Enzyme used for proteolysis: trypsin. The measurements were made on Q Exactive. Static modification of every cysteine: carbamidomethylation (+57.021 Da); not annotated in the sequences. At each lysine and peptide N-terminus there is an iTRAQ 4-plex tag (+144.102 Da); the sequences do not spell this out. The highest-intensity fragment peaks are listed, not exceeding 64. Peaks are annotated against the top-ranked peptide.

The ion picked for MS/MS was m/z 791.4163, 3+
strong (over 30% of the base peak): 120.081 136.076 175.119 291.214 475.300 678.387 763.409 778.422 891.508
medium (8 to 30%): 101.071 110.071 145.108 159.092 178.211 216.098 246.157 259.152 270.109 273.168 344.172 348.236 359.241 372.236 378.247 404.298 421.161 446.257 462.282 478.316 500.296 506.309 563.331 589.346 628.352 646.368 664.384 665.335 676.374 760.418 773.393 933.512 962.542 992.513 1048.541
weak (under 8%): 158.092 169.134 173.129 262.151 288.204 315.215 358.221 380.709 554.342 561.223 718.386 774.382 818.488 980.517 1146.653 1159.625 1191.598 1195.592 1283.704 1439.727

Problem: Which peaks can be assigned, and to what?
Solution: 291.214 (y1), 378.247 (y2), 475.300 (y3), 589.346 (y4), 676.374 (y5), 763.409 (y6), 933.512 (y8), 1048.541 (y9), 246.157 (b1), 359.241 (b2), 506.309 (b3), 563.331 (b4), 664.384 (b5), 778.422 (b6), 891.508 (b7), 962.542 (b8), 1439.727 (b12), 646.368 (b5-H2O), 760.418 (b6-H2O), 1159.625 (b10-H2O), 478.316 (a3), 216.098 (int(TN)), 101.071 (Imm-Q), 120.081 (Imm-F), 145.108 (intact tag)

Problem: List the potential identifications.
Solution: TLFGTNLASQFDGLSSNPSK, very strong, 99%

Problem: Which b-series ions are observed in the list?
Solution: b1, b2, b3, b4, b5, b6, b7, b8 and b12.

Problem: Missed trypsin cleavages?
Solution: No missed cleavages.

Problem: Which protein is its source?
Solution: Huntingtin (Htt, P42859), residues 1298 to 1317.

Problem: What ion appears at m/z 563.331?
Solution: m/z 563.331 corresponds to b4, i.e. the first 4 residues (TLFG), charge 1+.